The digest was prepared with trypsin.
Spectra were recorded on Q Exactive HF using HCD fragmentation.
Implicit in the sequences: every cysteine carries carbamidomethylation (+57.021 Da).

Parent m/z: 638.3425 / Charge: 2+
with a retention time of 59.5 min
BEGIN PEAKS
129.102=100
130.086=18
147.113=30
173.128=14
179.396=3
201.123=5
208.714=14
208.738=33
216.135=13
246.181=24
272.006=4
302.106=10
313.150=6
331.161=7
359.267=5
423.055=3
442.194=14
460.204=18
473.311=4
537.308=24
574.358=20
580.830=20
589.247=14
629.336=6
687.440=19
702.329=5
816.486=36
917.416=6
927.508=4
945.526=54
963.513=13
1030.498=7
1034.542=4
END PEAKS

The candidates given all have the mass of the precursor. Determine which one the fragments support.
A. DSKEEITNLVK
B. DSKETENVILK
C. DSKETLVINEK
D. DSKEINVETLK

The answer is A.

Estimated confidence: almost certain, 99%
What each peak is: y1-H2O+ 129.102 | y1-NH3+ 130.086 | y1+ 147.113 | internal-SK 216.135 | y2+ 246.181 | b3-H2O+ 313.150 | b3+ 331.161 | y3+ 359.267 | b4-H2O+ 442.194 | b4+ 460.204 | y4+ 473.311 | y9++ 537.308 | y5+ 574.358 | y10++ 580.830 | b5+ 589.247 | precursor-H2O++ 629.336 | y6+ 687.440 | b6+ 702.329 | y7+ 816.486 | b8+ 917.416 | y8-H2O+ 927.508 | y8+ 945.526 | b9+ 1030.498